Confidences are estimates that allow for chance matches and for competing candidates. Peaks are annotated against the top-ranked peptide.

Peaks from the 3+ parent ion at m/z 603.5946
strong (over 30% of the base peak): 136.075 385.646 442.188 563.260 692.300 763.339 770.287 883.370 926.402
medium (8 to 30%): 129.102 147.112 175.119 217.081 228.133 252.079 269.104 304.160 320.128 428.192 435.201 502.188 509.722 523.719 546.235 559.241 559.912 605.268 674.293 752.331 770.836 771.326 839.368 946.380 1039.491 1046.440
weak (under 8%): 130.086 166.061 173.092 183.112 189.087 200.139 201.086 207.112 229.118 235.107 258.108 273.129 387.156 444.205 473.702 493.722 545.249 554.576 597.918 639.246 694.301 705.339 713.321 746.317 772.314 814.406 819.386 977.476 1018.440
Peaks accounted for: 136.075 -> Imm-Y, 173.092 -> internal-AE-CO, 175.119 -> y1, 201.086 -> internal-AE, 207.112 -> internal-YA-CO, 229.118 -> internal-DL, 235.107 -> internal-YA, 258.108 -> internal-EQ, 269.104 -> b2, 273.129 -> y4-H2O++, 304.160 -> y2, 385.646 -> b6++, 435.201 -> y3, 442.188 -> b7++, 502.188 -> internal-DRDD, 523.719 -> b8++, 545.249 -> y4-H2O, 546.235 -> y4-NH3, 559.241 -> b9++, 559.912 -> y13+++, 563.260 -> y4, 597.918 -> precursor-NH3+++, 674.293 -> y5-H2O, 692.300 -> y5, 713.321 -> y11++, 746.317 -> y6-NH3, 763.339 -> y6, 770.287 -> b6, 770.836 -> y12++, 839.368 -> y13++, 883.370 -> b7, 926.402 -> y7, 1018.440 -> a8, 1039.491 -> y8, 1046.440 -> b8
Peptide matches:
1) MHDRDDLYAEQMER 99%
Elemental formula: C73H113N23O27S2; Share of listed intensity explained: 75%; Species: Homo sapiens; Neutral mass: 1807.762 Da

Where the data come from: Taxon: Homo sapiens. Sample details: strain: K562; treatment: none (nuclear proteome); extract: nuclear extract, FASP digest; method: label-free, SAX fractionation; fraction: SAX pH 3. Fragmentation method: HCD.